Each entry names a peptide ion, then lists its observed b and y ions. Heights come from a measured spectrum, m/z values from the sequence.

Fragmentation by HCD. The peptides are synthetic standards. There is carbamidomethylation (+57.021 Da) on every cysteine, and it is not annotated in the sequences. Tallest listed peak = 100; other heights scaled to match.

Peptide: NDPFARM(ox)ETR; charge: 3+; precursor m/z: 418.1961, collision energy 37
552.245 ; intensité 4 "y4"
512.256 ; intensité 17 "y8 2+"
463.729 ; intensité 40 "y7 2+"
405.209 ; intensité 9 "y3"
390.195 ; intensité 22 "y6 2+"
354.677 ; intensité 2 "y5 2+"
327.130 ; intensité 1 "b3"
276.167 ; intensité 100 "y2"
230.077 ; intensité 17 "b2"
175.119 ; intensité 39 "y1"

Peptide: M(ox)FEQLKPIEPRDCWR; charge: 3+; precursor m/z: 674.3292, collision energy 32
937.473 ; intensité 11 "y14 2+"
890.444 ; intensité 3 "b7"
889.410 ; intensité 9 "y6"
863.938 ; intensité 41 "y13 2+"
799.417 ; intensité 37 "y12 2+"
735.388 ; intensité 47 "y11 2+"
678.846 ; intensité 48 "y10 2+"
636.256 ; intensité 4 "y4"
614.798 ; intensité 85 "y9 2+"
566.272 ; intensité 6 "y8 2+"
552.212 ; intensité 3 "b4"
521.229 ; intensité 17 "y3"
445.208 ; intensité 100 "y6 2+"
424.154 ; intensité 13 "b3"
295.111 ; intensité 19 "b2"
175.119 ; intensité 25 "y1"

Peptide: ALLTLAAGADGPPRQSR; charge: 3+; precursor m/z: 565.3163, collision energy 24
797.438 ; intensité 4 "y7"
760.415 ; intensité 2 "b16 2+"
755.410 ; intensité 56 "y15 2+"
698.868 ; intensité 97 "y14 2+"
654.419 ; intensité 2 "b7"
648.344 ; intensité 57 "y13 2+"
643.363 ; intensité 1 "y5"
591.802 ; intensité 100 "y12 2+"
583.381 ; intensité 3 "b6"
556.284 ; intensité 56 "y11 2+"
520.765 ; intensité 35 "y10 2+"
512.344 ; intensité 4 "b5"
492.254 ; intensité 4 "y9 2+"
456.736 ; intensité 2 "y8 2+"
399.260 ; intensité 7 "b4"
370.712 ; intensité 2 "y6 2+"
298.213 ; intensité 11 "b3"
185.128 ; intensité 23 "b2"
175.119 ; intensité 2 "y1"

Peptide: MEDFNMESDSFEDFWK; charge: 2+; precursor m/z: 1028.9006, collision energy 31
1534.615 ; intensité 34 "y12"
1420.573 ; intensité 17 "y11"
1289.532 ; intensité 78 "y10"
1160.490 ; intensité 77 "y9"
1073.457 ; intensité 14 "y8"
958.430 ; intensité 50 "y7"
871.398 ; intensité 17 "y6"
724.330 ; intensité 17 "y5"
637.229 ; intensité 15 "b5"
595.287 ; intensité 40 "y4"
480.261 ; intensité 45 "y3"
376.117 ; intensité 100 "b3"
333.192 ; intensité 47 "y2"
261.090 ; intensité 55 "b2"
147.113 ; intensité 14 "y1"

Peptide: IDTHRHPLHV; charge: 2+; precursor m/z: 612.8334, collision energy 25
970.522 ; intensité 64 "b8"
760.385 ; intensité 41 "b6"
758.442 ; intensité 9 "y6"
623.326 ; intensité 10 "b5"
602.341 ; intensité 7 "y5"
556.291 ; intensité 11 "y9 2+"
554.294 ; intensité 88 "b9 2+"
498.778 ; intensité 100 "y8 2+"
485.764 ; intensité 9 "b8 2+"
465.282 ; intensité 36 "y4"
448.254 ; intensité 9 "y7 2+"
255.145 ; intensité 64 "y2"

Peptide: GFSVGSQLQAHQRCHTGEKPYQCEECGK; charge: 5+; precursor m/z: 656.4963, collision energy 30
1170.455 ; intensité 10 "y9"
990.958 ; intensité 3 "b18 2+"
963.426 ; intensité 51 "y24 3+"
944.418 ; intensité 8 "y23 3+"
915.408 ; intensité 11 "y22 3+"
910.339 ; intensité 6 "y7"
872.722 ; intensité 22 "y21 3+"
861.864 ; intensité 2 "y14 2+"
835.027 ; intensité 23 "y20 3+"
793.335 ; intensité 20 "y13 2+"
792.341 ; intensité 32 "y19 3+"
782.281 ; intensité 14 "y6"
768.662 ; intensité 23 "y18 3+"
742.811 ; intensité 5 "y12 2+"
714.300 ; intensité 10 "y11 2+"
680.289 ; intensité 9 "y16 3+"
660.975 ; intensité 2 "b18 3+"
622.250 ; intensité 6 "y5"
585.731 ; intensité 19 "y9 2+"
565.271 ; intensité 2 "b15 3+"
493.208 ; intensité 6 "y4"
455.673 ; intensité 1 "y7 2+"
448.219 ; intensité 2 "b5"
391.644 ; intensité 2 "y6 2+"
391.198 ; intensité 2 "b4"
364.165 ; intensité 16 "y3"
292.129 ; intensité 57 "b3"
247.107 ; intensité 5 "y4 2+"
205.097 ; intensité 100 "b2"
204.134 ; intensité 10 "y2"
147.113 ; intensité 7 "y1"

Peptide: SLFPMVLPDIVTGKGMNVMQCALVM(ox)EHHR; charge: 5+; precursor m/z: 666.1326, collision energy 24
917.790 ; intensité 13 "y24 3+"
885.490 ; intensité 29 "b8"
847.073 ; intensité 100 "y22 3+"
788.438 ; intensité 36 "b7"
778.431 ; intensité 10 "b15 2+"
776.380 ; intensité 15 "y20 3+"
738.685 ; intensité 72 "y19 3+"
714.321 ; intensité 26 "y11 2+"
705.662 ; intensité 78 "y18 3+"
675.353 ; intensité 65 "b6"
671.979 ; intensité 30 "y17 3+"
648.800 ; intensité 50 "y10 2+"
584.771 ; intensité 25 "y9 2+"
576.285 ; intensité 13 "b5"
504.756 ; intensité 9 "y8 2+"
476.550 ; intensité 6 "y11 3+"
445.245 ; intensité 5 "b4"
348.192 ; intensité 37 "b3"
201.123 ; intensité 74 "b2"
175.119 ; intensité 10 "y1"

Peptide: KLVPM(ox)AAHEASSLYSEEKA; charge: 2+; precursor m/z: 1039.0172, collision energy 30
1492.691 ; intensité 5 "y14"
1350.617 ; intensité 8 "y12"
1213.558 ; intensité 9 "y11"
1084.516 ; intensité 12 "y10"
1013.479 ; intensité 7 "y9"
994.493 ; intensité 26 "b18 2+"
974.970 ; intensité 12 "y18 2+"
930.446 ; intensité 15 "b17 2+"
926.447 ; intensité 5 "y8"
918.428 ; intensité 49 "y17 2+"
868.893 ; intensité 100 "y16 2+"
865.925 ; intensité 9 "b16 2+"
864.476 ; intensité 6 "b8"
839.415 ; intensité 6 "y7"
801.403 ; intensité 11 "b15 2+"
757.887 ; intensité 9 "b14 2+"
727.417 ; intensité 10 "b7"
726.330 ; intensité 10 "y6"
676.356 ; intensité 7 "b13 2+"
563.267 ; intensité 23 "y5"
476.235 ; intensité 9 "y4"
347.193 ; intensité 17 "y3"
341.255 ; intensité 55 "b3"
242.186 ; intensité 6 "b2"
218.150 ; intensité 22 "y2"

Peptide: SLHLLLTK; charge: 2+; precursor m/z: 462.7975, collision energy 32
778.482 ; intensité 1 "b7"
724.472 ; intensité 29 "y6"
677.434 ; intensité 8 "b6"
587.413 ; intensité 30 "y5"
564.350 ; intensité 19 "b5"
474.329 ; intensité 18 "y4"
451.266 ; intensité 22 "b4"
419.281 ; intensité 7 "y7 2+"
389.745 ; intensité 1 "b7 2+"
362.739 ; intensité 100 "y6 2+"
361.245 ; intensité 11 "y3"
338.182 ; intensité 32 "b3"
248.160 ; intensité 26 "y2"
201.123 ; intensité 7 "b2"
147.113 ; intensité 25 "y1"

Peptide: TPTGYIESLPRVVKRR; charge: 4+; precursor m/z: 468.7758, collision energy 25
849.399 ; intensité 1 "b8"
837.494 ; intensité 1 "y14 2+"
786.970 ; intensité 3 "y13 2+"
762.367 ; intensité 1 "b7"
758.460 ; intensité 2 "y12 2+"
676.928 ; intensité 8 "y11 2+"
633.324 ; intensité 1 "b6"
620.386 ; intensité 14 "y10 2+"
591.016 ; intensité 26 "y15 3+"
566.661 ; intensité 2 "b15 3+"
558.665 ; intensité 100 "y14 3+"
555.865 ; intensité 10 "y9 2+"
524.983 ; intensité 58 "y13 3+"
520.240 ; intensité 2 "b5"
512.349 ; intensité 1 "y8 2+"
505.975 ; intensité 21 "y12 3+"
455.806 ; intensité 8 "y7 2+"
451.621 ; intensité 18 "y11 3+"
413.926 ; intensité 6 "y10 3+"
370.912 ; intensité 18 "y9 3+"
357.177 ; intensité 2 "b4"
304.207 ; intensité 1 "y7 3+"
300.155 ; intensité 3 "b3"
199.108 ; intensité 31 "b2"
175.119 ; intensité 5 "y1"

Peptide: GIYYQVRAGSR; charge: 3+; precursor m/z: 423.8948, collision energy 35
550.286 ; intensité 100 "y9 2+"
548.283 ; intensité 1 "b10 2+"
468.754 ; intensité 38 "y8 2+"
390.210 ; intensité 5 "y4"
387.222 ; intensité 12 "y7 2+"
323.193 ; intensité 3 "y6 2+"
319.172 ; intensité 2 "y3"
273.659 ; intensité 1 "y5 2+"
262.151 ; intensité 1 "y2"
175.119 ; intensité 14 "y1"
171.113 ; intensité 7 "b2"

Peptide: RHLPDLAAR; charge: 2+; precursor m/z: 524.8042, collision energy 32
892.500 ; intensité 46 "y8"
874.489 ; intensité 18 "b8"
803.452 ; intensité 10 "b7"
755.441 ; intensité 23 "y7"
732.415 ; intensité 8 "b6"
642.357 ; intensité 34 "y6"
619.331 ; intensité 78 "b5"
446.754 ; intensité 9 "y8 2+"
437.748 ; intensité 2 "b8 2+"
430.277 ; intensité 100 "y4"
407.251 ; intensité 10 "b3"
402.230 ; intensité 9 "b7 2+"
366.711 ; intensité 8 "b6 2+"
317.193 ; intensité 2 "y3"
310.169 ; intensité 8 "b5 2+"
246.156 ; intensité 2 "y2"
175.119 ; intensité 84 "y1"

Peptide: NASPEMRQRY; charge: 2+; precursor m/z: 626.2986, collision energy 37
1066.510 ; intensité 7 "y8"
979.478 ; intensité 17 "y7"
914.415 ; intensité 4 "b8"
882.425 ; intensité 2 "y6"
786.356 ; intensité 6 "b7"
753.382 ; intensité 6 "y5"
569.277 ; intensité 10 "y9 2+"
535.762 ; intensité 21 "b9 2+"
533.759 ; intensité 16 "y8 2+"
499.215 ; intensité 2 "b5"
490.243 ; intensité 24 "y7 2+"
466.241 ; intensité 16 "y3"
377.195 ; intensité 38 "y5 2+"
338.182 ; intensité 8 "y2"
273.119 ; intensité 20 "b3"
186.087 ; intensité 100 "b2"
182.081 ; intensité 5 "y1"

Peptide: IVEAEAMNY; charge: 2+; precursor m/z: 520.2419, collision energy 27
744.360 ; intensité 6 "b7"
613.319 ; intensité 19 "b6"
542.282 ; intensité 7 "b5"
498.202 ; intensité 1 "y4"
427.165 ; intensité 1 "y3"
413.239 ; intensité 4 "b4"
342.202 ; intensité 4 "b3"
296.124 ; intensité 11 "y2"
213.160 ; intensité 9 "b2"
182.081 ; intensité 100 "y1"